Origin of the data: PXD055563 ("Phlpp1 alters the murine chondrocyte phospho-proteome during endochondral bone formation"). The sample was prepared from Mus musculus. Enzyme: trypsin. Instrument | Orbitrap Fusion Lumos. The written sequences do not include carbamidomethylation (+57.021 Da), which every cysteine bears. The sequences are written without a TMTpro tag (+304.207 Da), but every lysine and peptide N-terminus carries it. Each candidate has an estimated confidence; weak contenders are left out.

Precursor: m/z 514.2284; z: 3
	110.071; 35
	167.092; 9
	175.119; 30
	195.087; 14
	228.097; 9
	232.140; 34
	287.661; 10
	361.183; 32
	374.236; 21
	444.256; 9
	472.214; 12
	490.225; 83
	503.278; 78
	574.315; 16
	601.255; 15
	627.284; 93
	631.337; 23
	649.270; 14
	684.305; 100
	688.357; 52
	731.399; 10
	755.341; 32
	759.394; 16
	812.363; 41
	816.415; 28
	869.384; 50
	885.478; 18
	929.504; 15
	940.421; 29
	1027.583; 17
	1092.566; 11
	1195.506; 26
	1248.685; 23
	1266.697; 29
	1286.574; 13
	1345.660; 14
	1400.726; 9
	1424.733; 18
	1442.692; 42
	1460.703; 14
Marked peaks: 684.305 (y_6), 627.284 (y_5), 490.225 (y_4), 503.278 (b_2-98), 688.357 (b_5-98), 869.384 (y_9), 812.363 (y_8), 110.071 (imm(H)), 232.140 (y_2), 361.183 (y_3), 755.341 (y_7), 175.119 (y_1), 940.421 (y_10), 816.415 (b_7-98), 631.337 (b_4-98), 574.315 (b_3-98), 759.394 (b_6-98), 601.255 (b_2), 195.087 (internal-GH), 472.214 (b_1), 167.092 (internal-GH-28)
Best candidate: S(ph)EAGGAGHEEGR (almost certain)
PTMs: phosphorylation on S1 | Formula: C52[13C]7H95N18[15N]2O26P | Monoisotopic mass: 1539.6640 Da | Bond coverage: 11 of 11 | Protein match: (E3-independent) E2 ubiquitin-conjugating enzyme UBE2O (Ube2o, Q6ZPJ3) | Residues: 97-108 | Species: Mus musculus | Neutral mass: 1539.663 Da | Order not fixed by the main ion series: none